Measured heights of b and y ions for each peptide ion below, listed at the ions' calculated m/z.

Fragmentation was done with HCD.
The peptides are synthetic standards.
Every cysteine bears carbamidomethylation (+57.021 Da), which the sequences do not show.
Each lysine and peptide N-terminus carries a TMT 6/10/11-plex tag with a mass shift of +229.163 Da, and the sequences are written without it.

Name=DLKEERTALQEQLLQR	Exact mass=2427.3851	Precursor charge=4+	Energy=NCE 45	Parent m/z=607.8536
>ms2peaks
[175.119,100] (y1+)
[303.178,17] (y2+)
[345.197,47] (b1+)
[408.273,20] (b3++)
[410.580,8] (b6+++)
[416.262,26] (y3+)
[444.263,3] (b7+++)
[458.281,11] (b2+)
[467.942,8] (b8+++)
[472.794,26] (b4++)
[505.636,13] (b9+++)
[529.346,21] (y4+)
[537.316,21] (b5++)
[548.322,23] (b10+++)
[591.337,25] (b11+++)
[634.023,20] (b12+++)
[665.890,7] (b7++)
[678.391,9] (y11++)
[695.406,5] (y15+++)
[701.409,4] (b8++)
[742.913,12] (y12++)
[757.951,8] (b9++)
[786.447,20] (y6+)
[807.434,3] (y13++)
[821.980,9] (b10++)
[886.501,14] (b11++)
[914.505,15] (y7+)
[950.531,5] (b12++)
[1027.589,7] (y8+)
[1098.627,6] (y9+)
[1199.674,8] (y10+)
END

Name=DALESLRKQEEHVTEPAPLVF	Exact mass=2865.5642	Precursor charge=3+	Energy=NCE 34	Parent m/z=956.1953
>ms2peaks
[166.086,18] (y1+)
[265.155,46] (y2+)
[345.197,46] (b1+)
[378.239,4] (y3+)
[416.234,14] (b2+)
[475.292,46] (y4+)
[529.318,14] (b3+)
[643.381,11] (y6+)
[658.361,21] (b4+)
[745.393,7] (b5+)
[750.451,7] (b9++)
[814.972,29] (b10++)
[879.494,57] (b11++)
[927.004,4] (y14++)
[948.023,100] (b12++)
[997.557,54] (b13++)
[1048.081,29] (b14++)
[1105.113,7] (y17++)
[1109.599,7] (y10+)
[1112.602,93] (b15++)
[1161.129,36] (b16++)
[1196.647,54] (b17++)
[1757.980,7] (b11+)
END

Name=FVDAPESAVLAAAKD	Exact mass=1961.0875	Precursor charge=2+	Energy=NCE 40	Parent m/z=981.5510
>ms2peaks
[377.239,39] (b1+)
[476.307,18] (b2+)
[491.303,15] (y2+)
[562.340,14] (y3+)
[591.334,100] (b3+)
[633.377,12] (y4+)
[662.371,22] (b4+)
[704.414,13] (y5+)
[759.424,2] (b5+)
[817.498,10] (y6+)
[888.466,6] (b6+)
[916.567,4] (y7+)
[975.498,6] (b7+)
[987.604,1] (y8+)
[1046.536,11] (b8+)
[1074.636,2] (y9+)
[1145.604,7] (b9+)
[1258.688,5] (b10+)
[1300.731,5] (y11+)
[1329.725,3] (b11+)
[1371.768,3] (y12+)
[1400.762,1] (b12+)
END

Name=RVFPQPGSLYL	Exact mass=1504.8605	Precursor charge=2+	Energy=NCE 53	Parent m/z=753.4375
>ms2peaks
[132.102,8] (y1+)
[295.165,14] (y2+)
[386.271,100] (b1+)
[429.263,56] (b5++)
[477.790,10] (b6++)
[485.340,16] (b2+)
[506.301,10] (b7++)
[632.408,14] (b3+)
[729.461,16] (b4+)
[857.519,15] (b5+)
[954.572,1] (b6+)
[1011.594,2] (b7+)
END

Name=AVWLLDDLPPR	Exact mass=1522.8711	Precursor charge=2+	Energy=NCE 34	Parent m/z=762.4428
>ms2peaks
[175.119,6] (y1+)
[272.172,3] (y2+)
[301.207,21] (b1+)
[369.224,24] (y3+)
[400.276,27] (b2+)
[482.309,100] (y4+)
[586.355,18] (b3+)
[597.336,18] (y5+)
[699.439,17] (b4+)
[712.362,4] (y6+)
[812.523,6] (b5+)
[825.446,6] (y7+)
[927.550,16] (b6+)
[938.531,8] (y8+)
[1042.577,59] (b7+)
[1124.610,17] (y9+)
[1155.661,11] (b8+)
[1223.678,10] (y10+)
END

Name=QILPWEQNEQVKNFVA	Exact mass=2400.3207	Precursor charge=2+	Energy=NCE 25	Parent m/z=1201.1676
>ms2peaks
[358.229,14] (b1+)
[471.313,28] (b2+)
[584.397,100] (b3+)
[681.450,1] (b4+)
[807.493,11] (y5+)
[867.529,5] (b5+)
[906.561,5] (y6+)
[909.473,9] (y13++)
[966.015,5] (y14++)
[976.554,21] (b12++)
[996.572,8] (b6+)
[1033.575,13] (b13++)
[1034.620,3] (y7+)
[1107.110,29] (b14++)
[1124.630,5] (b7+)
[1156.644,60] (b15++)
[1238.673,2] (b8+)
[1277.705,5] (y9+)
[1367.716,3] (b9+)
[1405.764,6] (y10+)
[1495.774,2] (b10+)
[1534.806,3] (y11+)
[1594.843,2] (b11+)
[1817.938,17] (y13+)
END

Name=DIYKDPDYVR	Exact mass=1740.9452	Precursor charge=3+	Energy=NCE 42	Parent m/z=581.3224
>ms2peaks
[175.119,57] (y1+)
[274.187,26] (y2+)
[345.197,34] (b1+)
[437.251,59] (y3+)
[458.281,15] (b2+)
[489.805,11] (b4++)
[547.318,72] (b5++)
[552.278,4] (y4+)
[621.345,9] (b3+)
[649.330,100] (y5+)
[653.358,53] (b7++)
[699.385,4] (y9++)
[734.890,4] (b8++)
END

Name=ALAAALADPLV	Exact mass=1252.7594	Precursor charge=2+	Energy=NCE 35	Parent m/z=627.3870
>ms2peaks
[231.170,14] (y2+)
[301.207,10] (b1+)
[328.223,40] (y3+)
[414.291,16] (b2+)
[443.250,4] (y4+)
[485.328,26] (b3+)
[556.366,50] (b4+)
[627.403,100] (b5+)
[740.487,32] (b6+)
[811.524,18] (b7+)
[926.551,85] (b8+)
END

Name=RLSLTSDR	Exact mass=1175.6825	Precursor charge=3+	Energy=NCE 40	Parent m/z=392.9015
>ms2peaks
[175.119,100] (y1+)
[193.639,15] (b1++)
[290.146,5] (y2+)
[293.697,11] (b3++)
[350.239,2] (b4++)
[377.178,19] (y3+)
[386.271,6] (b1+)
[400.763,3] (b5++)
[444.279,1] (b6++)
[478.226,33] (y4+)
[499.355,1] (b2+)
[501.793,5] (b7++)
[586.387,2] (b3+)
[591.310,8] (y5+)
[678.342,10] (y6+)
[791.426,6] (y7+)
END

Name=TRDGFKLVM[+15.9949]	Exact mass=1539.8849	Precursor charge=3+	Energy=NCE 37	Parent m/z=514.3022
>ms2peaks
[166.053,52] (y1+)
[244.163,14] (b2++)
[265.122,24] (y2+)
[301.677,100] (b3++)
[330.187,10] (b4++)
[331.218,5] (b1+)
[403.722,10] (b5++)
[582.351,48] (b6++)
[602.346,29] (b3+)
[638.893,71] (b7++)
[659.367,14] (b4+)
[688.427,24] (b8++)
[806.436,24] (b5+)
[939.553,10] (y6+)
END